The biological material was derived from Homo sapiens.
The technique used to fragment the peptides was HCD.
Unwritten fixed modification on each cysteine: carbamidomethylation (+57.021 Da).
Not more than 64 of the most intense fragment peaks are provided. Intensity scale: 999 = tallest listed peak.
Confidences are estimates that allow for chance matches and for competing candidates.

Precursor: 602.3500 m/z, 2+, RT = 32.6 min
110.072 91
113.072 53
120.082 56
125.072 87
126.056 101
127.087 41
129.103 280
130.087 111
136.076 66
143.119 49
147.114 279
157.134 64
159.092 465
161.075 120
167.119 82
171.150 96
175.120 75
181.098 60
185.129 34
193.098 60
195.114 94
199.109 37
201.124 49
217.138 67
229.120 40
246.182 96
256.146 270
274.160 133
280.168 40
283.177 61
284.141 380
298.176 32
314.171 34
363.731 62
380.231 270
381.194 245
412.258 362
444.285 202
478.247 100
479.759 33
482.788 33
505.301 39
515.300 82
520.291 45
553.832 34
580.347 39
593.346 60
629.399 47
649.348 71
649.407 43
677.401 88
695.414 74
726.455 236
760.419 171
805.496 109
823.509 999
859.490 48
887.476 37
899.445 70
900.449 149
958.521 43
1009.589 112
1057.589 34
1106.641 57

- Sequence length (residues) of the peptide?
  The peptide is 11 residues long.

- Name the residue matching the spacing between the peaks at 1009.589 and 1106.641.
  Delta = 97.052; match: proline (P) (residue mass 97.053).

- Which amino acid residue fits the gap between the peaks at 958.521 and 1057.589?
  The spacing of 99.068 matches valine (V), whose residue mass is 99.068.

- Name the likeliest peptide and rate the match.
  - PPWPPGKPTVK (99%)

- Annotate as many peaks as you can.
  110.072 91 none
113.072 53 none
120.082 56 none
125.072 87 none
126.056 101 none
127.087 41 none
129.103 280 y1-H2O+
130.087 111 y1-NH3+
136.076 66 none
143.119 49 none
147.114 279 y1+
157.134 64 none
159.092 465 immonium W
161.075 120 none
167.119 82 a2+
171.150 96 none
175.120 75 none
181.098 60 internal PT-H2O
185.129 34 none
193.098 60 none
195.114 94 b2+
199.109 37 internal PT
201.124 49 internal TV
217.138 67 none
229.120 40 none
246.182 96 y2+
256.146 270 internal PW-CO
274.160 133 none
280.168 40 internal PTV-H2O
283.177 61 internal PGK
284.141 380 internal PW
298.176 32 internal PTV
314.171 34 none
363.731 62 y7++
380.231 270 internal PPGK
381.194 245 b3+
412.258 362 y8++
444.285 202 y4+
478.247 100 b4+
479.759 33 b9++
482.788 33 none
505.301 39 y9++
515.300 82 none
520.291 45 b10-H2O++
553.832 34 none
580.347 39 internal PGKPTV
593.346 60 prec-H2O++
629.399 47 y6+
649.348 71 none
649.407 43 none
677.401 88 none
695.414 74 none
726.455 236 y7+
760.419 171 b7+
805.496 109 y8-H2O+
823.509 999 y8+
859.490 48 none
887.476 37 none
899.445 70 none
900.449 149 none
958.521 43 b9+
1009.589 112 y9+
1057.589 34 b10+
1106.641 57 y10+